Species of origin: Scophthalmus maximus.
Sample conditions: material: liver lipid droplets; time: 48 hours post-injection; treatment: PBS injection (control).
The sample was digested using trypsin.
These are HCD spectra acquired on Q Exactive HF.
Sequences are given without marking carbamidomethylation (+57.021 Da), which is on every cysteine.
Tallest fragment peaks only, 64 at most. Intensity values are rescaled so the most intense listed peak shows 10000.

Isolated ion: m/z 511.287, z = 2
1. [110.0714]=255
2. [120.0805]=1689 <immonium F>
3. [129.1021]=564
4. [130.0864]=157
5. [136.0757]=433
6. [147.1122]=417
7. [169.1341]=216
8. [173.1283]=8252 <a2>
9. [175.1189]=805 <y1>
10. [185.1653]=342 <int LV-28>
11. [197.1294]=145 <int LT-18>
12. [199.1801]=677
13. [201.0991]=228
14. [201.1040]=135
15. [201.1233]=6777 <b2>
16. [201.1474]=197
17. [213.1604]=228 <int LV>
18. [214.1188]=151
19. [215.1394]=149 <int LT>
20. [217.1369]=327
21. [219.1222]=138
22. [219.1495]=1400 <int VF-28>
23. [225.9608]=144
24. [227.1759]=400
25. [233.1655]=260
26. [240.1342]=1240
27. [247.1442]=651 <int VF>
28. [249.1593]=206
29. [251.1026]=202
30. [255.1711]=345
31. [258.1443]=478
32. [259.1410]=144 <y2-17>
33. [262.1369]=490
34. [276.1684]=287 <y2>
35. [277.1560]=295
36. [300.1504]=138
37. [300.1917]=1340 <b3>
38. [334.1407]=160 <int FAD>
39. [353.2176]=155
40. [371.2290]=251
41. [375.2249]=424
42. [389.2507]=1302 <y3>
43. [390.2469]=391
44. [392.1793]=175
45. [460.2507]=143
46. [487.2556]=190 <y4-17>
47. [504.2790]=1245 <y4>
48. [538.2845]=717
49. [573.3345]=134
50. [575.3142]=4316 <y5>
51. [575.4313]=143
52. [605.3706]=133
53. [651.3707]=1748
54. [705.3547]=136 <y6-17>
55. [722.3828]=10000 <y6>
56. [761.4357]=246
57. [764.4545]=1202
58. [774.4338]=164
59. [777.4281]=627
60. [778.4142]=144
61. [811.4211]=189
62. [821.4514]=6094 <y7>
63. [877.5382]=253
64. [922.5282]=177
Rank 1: SLVFADLTR
Reliability: 0.99
Alternative assignments: none
Modifications: none
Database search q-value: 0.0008
Precursor neutral mass: 1020.559 Da